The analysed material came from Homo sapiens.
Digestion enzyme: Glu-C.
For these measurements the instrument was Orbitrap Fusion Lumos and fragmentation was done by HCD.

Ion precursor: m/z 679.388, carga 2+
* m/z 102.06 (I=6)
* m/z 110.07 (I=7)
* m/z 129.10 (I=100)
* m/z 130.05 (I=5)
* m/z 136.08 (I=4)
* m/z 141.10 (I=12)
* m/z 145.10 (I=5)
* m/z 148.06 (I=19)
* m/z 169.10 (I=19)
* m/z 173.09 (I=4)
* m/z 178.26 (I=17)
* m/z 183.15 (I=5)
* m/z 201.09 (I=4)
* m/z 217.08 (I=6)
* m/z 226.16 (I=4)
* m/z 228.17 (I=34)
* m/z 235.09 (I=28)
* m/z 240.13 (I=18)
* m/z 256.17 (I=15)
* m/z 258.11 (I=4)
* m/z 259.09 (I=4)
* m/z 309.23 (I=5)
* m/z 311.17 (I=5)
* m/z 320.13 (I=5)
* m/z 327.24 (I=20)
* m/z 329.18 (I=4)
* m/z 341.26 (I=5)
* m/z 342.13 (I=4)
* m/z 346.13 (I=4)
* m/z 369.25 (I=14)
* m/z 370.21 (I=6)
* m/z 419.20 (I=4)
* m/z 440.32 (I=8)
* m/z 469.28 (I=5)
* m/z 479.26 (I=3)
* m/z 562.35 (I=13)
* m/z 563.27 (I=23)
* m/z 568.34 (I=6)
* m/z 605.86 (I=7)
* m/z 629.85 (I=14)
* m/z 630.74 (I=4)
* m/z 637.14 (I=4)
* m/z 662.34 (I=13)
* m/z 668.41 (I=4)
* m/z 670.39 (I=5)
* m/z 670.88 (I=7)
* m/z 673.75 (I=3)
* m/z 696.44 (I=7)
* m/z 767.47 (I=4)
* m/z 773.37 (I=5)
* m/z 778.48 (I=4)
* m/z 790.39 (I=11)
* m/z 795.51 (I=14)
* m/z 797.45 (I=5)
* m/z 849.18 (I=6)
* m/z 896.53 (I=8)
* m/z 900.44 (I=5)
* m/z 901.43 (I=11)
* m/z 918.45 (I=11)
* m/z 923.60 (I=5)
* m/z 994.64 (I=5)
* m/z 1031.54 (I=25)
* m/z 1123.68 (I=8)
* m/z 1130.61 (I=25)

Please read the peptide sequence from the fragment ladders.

The precursor at m/z 679.388, charge 2+, has a neutral mass of 1356.761 Da.

From a start of water plus a proton (19.018), the y ions read from the C-terminal end:
y1 148.06: +129.04 = E
y2 235.09: +87.03 = S
y? 563.27: +328.18 = a gap of unknown composition
y? 662.34: +99.07 = V
y? 790.39: +128.05 = Q
y? 918.45: +128.06 = Q
y? 1031.54: +113.09 = L/I
y? 1130.61: +99.07 = V
MH+ exceeds the last y ion by 227.16, corresponding to a gap that could be K + V

b ions in order from the N-terminus, measured from a proton (1.007):
b2 228.17: +227.16 = a gap that could be K + V
b3 327.24: +99.07 = V
b4 440.32: +113.08 = L/I
b6 696.44: +256.12 = possibly Q + Q
b7 795.51: +99.07 = V
b8 923.60: +128.09 = K
b9 994.64: +71.04 = A
b10 1123.68: +129.04 = E
How far from the last b ion to MH+ minus water? 216.08 = a gap that could be D + T, or E + S

The steps fix <227.16>VLQQVKAESE, where a mass stands for residues that they leave open. Leu and Ile weigh the same, so both are written L.

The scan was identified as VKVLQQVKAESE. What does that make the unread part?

227.16 Da is VK, whose residues add up to 227.163.
Calculated mass 1356.761 Da; observed 1356.761 Da.

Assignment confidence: near certain
Fragment matches:
ion	m/z
b2	228.17
y2	235.09
y10	1130.61
y9	1031.54
y5	563.27
b3	327.24
y1	148.06
b7	795.51
y11²⁺	629.85
b10²⁺	562.35
y6	662.34
y8	918.45
y7	790.39
y8-NH3	901.43
b4	440.32
b10	1123.68
b11²⁺	605.86
prec-NH3²⁺	670.88
b6	696.44
immonium E	102.06
y2-H2O	217.08
int LQQ	370.21
y8-H2O	900.44
int KVL	341.26
prec-H2O²⁺	670.39
int VLQQ	469.28
y7-NH3	773.37
y1-H2O	130.05
b3-H2O	309.23
int KAE-H2O	311.17
b8	923.60
b9	994.64
b7-NH3	778.48
y3-H2O	346.13
int AE-CO	173.09
int AE	201.09
int KAE	329.18